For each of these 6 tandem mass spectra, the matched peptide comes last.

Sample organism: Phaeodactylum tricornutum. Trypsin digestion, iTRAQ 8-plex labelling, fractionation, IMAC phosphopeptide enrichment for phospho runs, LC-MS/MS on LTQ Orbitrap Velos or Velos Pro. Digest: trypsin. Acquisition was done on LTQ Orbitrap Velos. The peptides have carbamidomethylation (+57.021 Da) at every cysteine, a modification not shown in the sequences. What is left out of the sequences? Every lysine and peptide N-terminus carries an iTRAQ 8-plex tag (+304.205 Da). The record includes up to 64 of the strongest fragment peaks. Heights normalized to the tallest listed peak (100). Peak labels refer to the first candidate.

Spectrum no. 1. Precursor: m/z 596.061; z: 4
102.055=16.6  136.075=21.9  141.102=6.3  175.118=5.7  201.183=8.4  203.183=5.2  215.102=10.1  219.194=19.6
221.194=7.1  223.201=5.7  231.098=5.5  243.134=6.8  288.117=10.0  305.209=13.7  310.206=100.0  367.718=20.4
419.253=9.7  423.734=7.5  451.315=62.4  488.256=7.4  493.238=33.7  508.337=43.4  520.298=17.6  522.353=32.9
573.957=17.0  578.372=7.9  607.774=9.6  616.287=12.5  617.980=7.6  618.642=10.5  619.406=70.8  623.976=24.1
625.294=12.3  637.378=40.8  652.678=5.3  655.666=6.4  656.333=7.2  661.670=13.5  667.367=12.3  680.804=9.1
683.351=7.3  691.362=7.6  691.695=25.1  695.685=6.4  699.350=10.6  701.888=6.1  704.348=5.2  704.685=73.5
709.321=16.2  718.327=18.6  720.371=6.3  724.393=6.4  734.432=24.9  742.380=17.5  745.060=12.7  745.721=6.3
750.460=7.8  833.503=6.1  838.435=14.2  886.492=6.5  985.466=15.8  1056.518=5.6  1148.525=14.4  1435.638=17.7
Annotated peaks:
y1 +K: 451.315
y2 +A: 522.353
y3 +P: 619.406
y3 2+: 310.206
y4 +D: 734.432
y4 2+: 367.718
y5 +V: 833.503
b1 +N: 419.253
b2 +T: 520.298
b3 +F: 667.367
b4 +G: 724.393
b5 +N: 838.435
b6 +M[+15.9949]: 985.466
b7 +Y: 1148.525
b10 +TEG: 1435.638
internal VD: 215.102
internal TE: 231.098
internal TEG: 288.117
Imm-E: 102.055
Imm-Y: 136.075
whole tag: 305.209
Possible identities:
1. NTFGNM[+15.9949]YTEGIVDPAK, probability 0.99

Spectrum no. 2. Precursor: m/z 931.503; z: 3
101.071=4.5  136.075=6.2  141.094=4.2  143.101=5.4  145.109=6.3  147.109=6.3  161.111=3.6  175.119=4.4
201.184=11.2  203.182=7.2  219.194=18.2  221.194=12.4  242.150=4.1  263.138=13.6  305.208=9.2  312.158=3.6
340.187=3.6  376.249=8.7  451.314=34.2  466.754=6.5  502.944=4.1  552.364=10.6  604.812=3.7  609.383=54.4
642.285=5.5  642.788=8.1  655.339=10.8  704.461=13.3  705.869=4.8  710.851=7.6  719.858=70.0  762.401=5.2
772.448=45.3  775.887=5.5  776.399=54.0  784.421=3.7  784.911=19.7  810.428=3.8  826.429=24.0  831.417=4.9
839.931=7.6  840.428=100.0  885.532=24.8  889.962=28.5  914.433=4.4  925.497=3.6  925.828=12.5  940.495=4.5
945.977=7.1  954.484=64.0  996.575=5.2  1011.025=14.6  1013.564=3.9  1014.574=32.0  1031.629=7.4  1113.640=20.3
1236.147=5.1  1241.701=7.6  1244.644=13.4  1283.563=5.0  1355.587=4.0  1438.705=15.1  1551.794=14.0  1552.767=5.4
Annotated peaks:
y1 +K: 451.314
y2 +T: 552.364
y3 +G: 609.383
y4 +Y: 772.448
y5 +L: 885.532
y6 +E: 1014.574
y7 +V: 1113.640
y8 +Q: 1241.701
b1 +A: 376.249
b6 2+: 466.754
b8 2+ +EF: 604.812
b9 2+ +T: 655.339
b10 +E: 1438.705
b10 2+: 719.858
b11 +L: 1551.794
b11 2+: 776.399
b12 2+ +Q: 840.428
b13 2+ +V: 889.962
b14 2+ +E: 954.484
b15 2+ +L: 1011.025
y11-NH3 2+: 784.421
b10-H2O 2+: 710.851
b12-H2O 2+: 831.417
b14-NH3 2+: 945.977
parent-H2O 3+: 925.497
parent-NH3 3+: 925.828
internal LQ: 242.150
Imm-Q: 101.071
Imm-Y: 136.075
Possible identities:
1. AGLRDDEFTELQVELYGTK, probability 0.99

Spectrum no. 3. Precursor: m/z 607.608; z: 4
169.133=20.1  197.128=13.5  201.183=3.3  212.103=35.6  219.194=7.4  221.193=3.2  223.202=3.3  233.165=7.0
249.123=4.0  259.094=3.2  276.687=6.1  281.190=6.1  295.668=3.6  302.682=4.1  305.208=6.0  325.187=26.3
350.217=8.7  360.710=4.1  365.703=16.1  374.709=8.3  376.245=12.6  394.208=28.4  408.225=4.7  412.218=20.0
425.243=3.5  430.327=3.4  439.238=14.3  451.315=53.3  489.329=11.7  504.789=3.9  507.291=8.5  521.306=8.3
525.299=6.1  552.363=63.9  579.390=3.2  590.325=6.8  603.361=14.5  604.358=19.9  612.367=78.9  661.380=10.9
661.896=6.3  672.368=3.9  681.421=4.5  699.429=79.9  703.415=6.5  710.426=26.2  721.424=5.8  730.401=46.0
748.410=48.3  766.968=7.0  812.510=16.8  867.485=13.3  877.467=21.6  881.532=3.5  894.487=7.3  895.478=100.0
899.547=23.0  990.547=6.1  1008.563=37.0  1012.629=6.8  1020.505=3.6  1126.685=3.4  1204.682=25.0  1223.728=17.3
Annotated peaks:
y1 +K: 451.315
y2 +T: 552.363
y2 2+: 276.687
y3 +F: 699.429
y3 2+: 350.217
y4 +I: 812.510
y5 +S: 899.547
y6 +L: 1012.629
y7 +N: 1126.685
y8 +P: 1223.728
y8 2+: 612.367
y9 2+ +V: 661.896
y10 2+ +P: 710.426
y11 2+ +L: 766.968
b1 +A: 376.245
b2 +L: 489.329
b3 +D: 604.358
b4 +G: 661.380
b5 +S: 748.410
b6 +F: 895.478
b7 +L: 1008.563
b9 +PV: 1204.682
y3-H2O: 681.421
y5-H2O: 881.532
y8-H2O 2+: 603.361
b5-H2O: 730.401
b6-H2O: 877.467
b7-H2O: 990.547
a6: 867.485
internal PV-CO: 169.133
internal PV: 197.128
internal PN: 212.103
internal FT: 249.123
internal PNL: 325.187
internal PVPN: 408.225
internal PNLS: 412.218
internal PVPNL: 521.306
internal PNLSI: 525.299
internal PNLSIF: 672.368
Possible identities:
1. ALDGSFLPVPNLSIFTK, probability 0.99

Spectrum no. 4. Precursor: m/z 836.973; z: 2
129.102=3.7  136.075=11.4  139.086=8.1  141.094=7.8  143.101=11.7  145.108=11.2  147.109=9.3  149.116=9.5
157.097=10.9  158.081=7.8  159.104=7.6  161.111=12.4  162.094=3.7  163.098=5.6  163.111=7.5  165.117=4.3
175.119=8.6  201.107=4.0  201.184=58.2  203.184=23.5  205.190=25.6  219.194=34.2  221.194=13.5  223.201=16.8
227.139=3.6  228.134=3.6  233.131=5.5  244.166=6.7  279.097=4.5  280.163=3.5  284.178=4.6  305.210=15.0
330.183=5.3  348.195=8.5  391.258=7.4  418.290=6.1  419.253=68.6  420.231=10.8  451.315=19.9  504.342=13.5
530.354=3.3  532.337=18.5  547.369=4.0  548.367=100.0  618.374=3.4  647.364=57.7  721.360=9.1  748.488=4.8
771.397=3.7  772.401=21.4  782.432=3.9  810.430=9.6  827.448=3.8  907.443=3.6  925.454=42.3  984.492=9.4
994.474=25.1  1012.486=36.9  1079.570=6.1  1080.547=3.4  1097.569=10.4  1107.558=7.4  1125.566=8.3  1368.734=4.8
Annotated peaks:
y1 +K: 451.315
y2 +P: 548.367
y4 +SI: 748.488
b1 +N: 419.253
b2 +L: 532.337
b3 +D: 647.364
b4 +Y: 810.430
b5 +D: 925.454
b6 +S: 1012.486
b7 +I: 1125.566
y2-H2O: 530.354
b5-H2O: 907.443
b6-H2O: 994.474
b7-H2O: 1107.558
a1: 391.258
a2: 504.342
a4: 782.432
a6: 984.492
a7: 1097.569
internal DY: 279.097
Imm-Y: 136.075
whole tag: 305.210
Possible identities:
1. NLDYDSIPK, probability 0.99

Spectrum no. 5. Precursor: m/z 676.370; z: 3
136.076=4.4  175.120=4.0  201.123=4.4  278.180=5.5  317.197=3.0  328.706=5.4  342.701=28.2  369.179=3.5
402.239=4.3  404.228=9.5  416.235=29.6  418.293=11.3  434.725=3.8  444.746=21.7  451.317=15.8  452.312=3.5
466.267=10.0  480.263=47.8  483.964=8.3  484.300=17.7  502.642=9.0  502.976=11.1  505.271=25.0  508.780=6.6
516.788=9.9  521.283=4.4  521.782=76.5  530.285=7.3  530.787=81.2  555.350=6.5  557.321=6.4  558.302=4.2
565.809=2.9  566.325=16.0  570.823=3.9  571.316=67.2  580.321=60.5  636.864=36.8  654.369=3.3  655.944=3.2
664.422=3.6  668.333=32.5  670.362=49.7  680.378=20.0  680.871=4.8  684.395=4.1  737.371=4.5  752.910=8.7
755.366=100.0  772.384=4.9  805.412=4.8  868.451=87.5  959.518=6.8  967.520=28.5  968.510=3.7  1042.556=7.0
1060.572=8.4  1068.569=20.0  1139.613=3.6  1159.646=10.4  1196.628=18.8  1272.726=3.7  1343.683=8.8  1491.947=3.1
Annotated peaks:
y1 +R: 175.120
y3 +AA: 317.197
y4 +S: 404.228
y5 +T: 505.271
y6 +Y: 668.333
y7 +S: 755.366
y8 +L: 868.451
y8 2+: 434.725
y9 +V: 967.520
y10 +T: 1068.569
y11 +A: 1139.613
y12 +G: 1196.628
y13 +F: 1343.683
y15 2+ +HE: 805.412
b1 +I: 418.293
b2 +H: 555.350
b2 2+: 278.180
b3 +E: 684.395
b3 2+: 342.701
b4 2+ +F: 416.235
b5 2+ +G: 444.746
b6 +A: 959.518
b6 2+: 480.263
b7 +T: 1060.572
b7 2+: 530.787
b8 +V: 1159.646
b8 2+: 580.321
b9 +L: 1272.726
b9 2+: 636.864
b10 2+ +S: 680.378
y7-H2O 2+: 369.179
b7-H2O: 1042.556
b7-H2O 2+: 521.782
b8-H2O 2+: 571.316
b11-H2O 2+: 752.910
parent-H2O 3+: 670.362
internal TV: 201.123
Imm-Y: 136.076
Possible identities:
1. IHEFGATVLSYTSAAR, probability 0.99

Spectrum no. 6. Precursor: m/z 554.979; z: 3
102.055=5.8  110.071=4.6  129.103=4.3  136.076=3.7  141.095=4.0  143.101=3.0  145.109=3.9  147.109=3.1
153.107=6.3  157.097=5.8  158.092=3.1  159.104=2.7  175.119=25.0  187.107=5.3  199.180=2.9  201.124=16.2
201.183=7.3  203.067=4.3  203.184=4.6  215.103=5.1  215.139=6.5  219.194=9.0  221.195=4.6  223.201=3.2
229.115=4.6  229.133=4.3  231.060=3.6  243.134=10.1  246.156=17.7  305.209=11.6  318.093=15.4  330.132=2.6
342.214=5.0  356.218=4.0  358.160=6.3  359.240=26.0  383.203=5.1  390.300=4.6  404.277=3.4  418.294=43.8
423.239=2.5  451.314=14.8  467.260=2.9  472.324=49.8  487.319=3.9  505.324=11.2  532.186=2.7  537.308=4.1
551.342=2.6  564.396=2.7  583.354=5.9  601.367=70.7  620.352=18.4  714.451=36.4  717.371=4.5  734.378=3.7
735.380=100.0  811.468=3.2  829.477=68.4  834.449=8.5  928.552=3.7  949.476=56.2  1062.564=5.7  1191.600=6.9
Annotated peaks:
y1 +R: 175.119
y2 +A: 246.156
y3 +L: 359.240
y4 +L: 472.324
y5 +E: 601.367
y6 +L: 714.451
y7 +D: 829.477
y8 +V: 928.552
b1 +L: 418.294
b2 +S: 505.324
b3 +D: 620.352
b4 +D: 735.380
b5 +V: 834.449
b6 +D: 949.476
b7 +L: 1062.564
b8 +E: 1191.600
y1-NH3: 158.092
y2-NH3: 229.133
y3-NH3: 342.214
y5-H2O: 583.354
y7-H2O: 811.468
b2-H2O: 487.319
b4-H2O: 717.371
a1: 390.300
internal DV-CO: 187.107
internal SD: 203.067
internal DV: 215.103
internal LE-CO: 215.139
internal DD: 231.060
internal LE: 243.134
internal SDD: 318.093
internal DDV: 330.132
internal LEL: 356.218
internal DLE: 358.160
Imm-E: 102.055
Possible identities:
1. LSDDVDLELLAR, probability 0.99